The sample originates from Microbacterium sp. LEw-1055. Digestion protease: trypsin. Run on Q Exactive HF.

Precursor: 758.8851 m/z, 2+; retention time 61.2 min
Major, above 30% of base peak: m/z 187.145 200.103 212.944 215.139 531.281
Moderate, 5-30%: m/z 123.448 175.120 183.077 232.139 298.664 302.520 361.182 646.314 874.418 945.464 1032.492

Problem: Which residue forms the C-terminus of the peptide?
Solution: Arginine [R].

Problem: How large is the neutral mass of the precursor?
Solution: With 1.00728 as the proton mass, (m/z − 1.00728) × 2 = 1515.756 Da.

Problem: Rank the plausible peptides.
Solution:
1) TLAQASADIDAVEGR (confident, 99%)

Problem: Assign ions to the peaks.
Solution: 175.120 [y1+] | 187.145 [a2+] | 200.103 [AQ internal] | 215.139 [b2+] | 232.139 [y2+] | 361.182 [y3+] | 531.281 [y5+] | 646.314 [y6+] | 874.418 [y8+] | 945.464 [y9+] | 1032.492 [y10+]

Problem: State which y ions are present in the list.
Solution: y1, y2, y3, y5, y6, y8, y9 and y10.